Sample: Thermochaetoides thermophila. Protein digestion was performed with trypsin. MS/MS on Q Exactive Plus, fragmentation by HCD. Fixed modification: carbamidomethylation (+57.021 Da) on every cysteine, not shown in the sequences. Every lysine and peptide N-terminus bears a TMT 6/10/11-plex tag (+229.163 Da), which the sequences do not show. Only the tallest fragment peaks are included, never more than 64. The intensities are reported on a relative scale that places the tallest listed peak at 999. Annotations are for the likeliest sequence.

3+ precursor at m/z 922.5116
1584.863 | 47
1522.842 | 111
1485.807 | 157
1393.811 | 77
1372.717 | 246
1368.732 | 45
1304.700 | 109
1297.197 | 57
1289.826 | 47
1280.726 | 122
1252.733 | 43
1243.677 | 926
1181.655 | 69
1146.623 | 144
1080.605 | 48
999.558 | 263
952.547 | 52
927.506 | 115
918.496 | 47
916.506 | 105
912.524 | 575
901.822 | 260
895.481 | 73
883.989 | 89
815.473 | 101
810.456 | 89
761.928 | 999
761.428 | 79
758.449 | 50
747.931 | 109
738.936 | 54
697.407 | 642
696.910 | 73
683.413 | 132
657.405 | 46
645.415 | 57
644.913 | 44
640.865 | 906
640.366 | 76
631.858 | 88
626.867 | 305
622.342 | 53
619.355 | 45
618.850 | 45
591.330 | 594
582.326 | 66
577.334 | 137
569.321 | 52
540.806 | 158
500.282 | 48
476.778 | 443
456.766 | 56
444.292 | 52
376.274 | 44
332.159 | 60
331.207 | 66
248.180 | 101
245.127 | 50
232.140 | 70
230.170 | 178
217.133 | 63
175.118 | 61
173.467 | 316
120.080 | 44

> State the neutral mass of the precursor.
Evaluating 3 × (m/z − 1.00728) gives 2764.513 Da.

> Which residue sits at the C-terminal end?
R, arginine.

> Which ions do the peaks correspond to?
175.118,y1
232.140,y2
331.207,y3
444.292,y4
657.405,y6
758.449,y7
815.473,y8
912.524,y9
456.766,y9++
999.558,y10
500.282,y10++
1146.623,y11
1243.677,y12
622.342,y12++
1372.717,y13
1485.807,y14
1584.863,y15
952.547,b4
476.778,b4++
1080.605,b5
540.806,b5++
1181.655,b6
591.330,b6++
1280.726,b7
640.865,b7++
1393.811,b8
697.407,b8++
1522.842,b9
761.928,b9++
810.456,b10++
883.989,b11++
927.506,b12++
582.326,b6-H2O++
631.858,b7-H2O++
918.496,b12-H2O++
1252.733,a7
916.506,precursor-H2O+++
217.133,internal PF-CO
245.127,internal PF
332.159,internal PFS
120.080,Imm-F
230.170,cleaved tag

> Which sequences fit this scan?
SYKDQTVIEPFSPGTNVIVGR, almost certain

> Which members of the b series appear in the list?
b4, b5, b6, b7, b8, b9, b10, b11 and b12.

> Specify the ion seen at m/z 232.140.
Identity of m/z 232.140: y2 - the last 2 residues (GR), charge 1+.

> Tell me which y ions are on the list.
y1, y2, y3, y4, y6, y7, y8, y9, y10, y11, y12, y13, y14 and y15.

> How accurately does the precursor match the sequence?
The calculated m/z is 922.5128, so the error is -1.3 ppm.